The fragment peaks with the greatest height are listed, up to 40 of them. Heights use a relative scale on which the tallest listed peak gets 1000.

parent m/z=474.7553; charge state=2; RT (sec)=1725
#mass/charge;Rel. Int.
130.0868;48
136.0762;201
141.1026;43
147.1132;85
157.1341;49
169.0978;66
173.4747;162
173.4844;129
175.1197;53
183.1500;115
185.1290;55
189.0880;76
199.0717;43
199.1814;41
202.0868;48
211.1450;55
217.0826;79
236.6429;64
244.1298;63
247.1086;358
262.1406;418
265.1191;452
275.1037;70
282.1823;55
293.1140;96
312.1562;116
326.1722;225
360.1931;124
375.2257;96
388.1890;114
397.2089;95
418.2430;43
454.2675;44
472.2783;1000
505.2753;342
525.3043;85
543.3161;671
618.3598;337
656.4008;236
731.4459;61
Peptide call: EYIAPIDK
Posterior probability: 0.99
PTMs: none | Monoisotopic mass: 947.4964 Da | Share of listed intensity explained: 69% | Backbone bonds with an ion: 6 of 7 | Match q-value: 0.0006 | Source protein: Elongation factor G (fusA, Q72CI3) | Position in protein: 536-543 | Precursor neutral mass: 947.496 Da
Fragment matches: 472.2783 -> y4, 543.3161 -> y5, 265.1191 -> a2, 262.1406 -> y2, 656.4008 -> y6, 326.1722 -> int. PID, 136.0762 -> imm Y, 183.1500 -> int. PI-CO, 388.1890 -> b3-H2O, 375.2257 -> y3, 293.1140 -> b2, 397.2089 -> int. APID, 147.1132 -> y1, 525.3043 -> y5-H2O, 275.1037 -> b2-H2O, 169.0978 -> int. AP, 236.6429 -> y4++, 244.1298 -> y2-H2O, 185.1290 -> int. IA, 282.1823 -> int. IAP, 211.1450 -> int. PI, 157.1341 -> int. IA-CO, 130.0868 -> y1-NH3, 454.2675 -> y4-H2O, 141.1026 -> int. AP-CO

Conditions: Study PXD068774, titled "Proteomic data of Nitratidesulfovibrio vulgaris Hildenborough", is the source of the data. Source organism: Nitratidesulfovibrio vulgaris str. Hildenborough. Cell pellets freeze-thaw lysed, deoxycholate, DTT/IAA, in-solution trypsin digestion, BSA spike, C18 ziptip desalting; nanoLC C18 120-min gradient, Orbitrap Fusion positive mode, CID MS2 in ion trap, label-free. Experimental condition: strain: Hildenborough DSM 644; material: whole cell pellet; treatment: no sulfamethoxazole; dose: 0 µM; medium: hydrogen, acetate, sulfate; time: day 31, late stationary phase; extract: tryptic digest of crude extract. Proteolysis was carried out with trypsin. Which instrument and fragmentation? Orbitrap Fusion and HCD.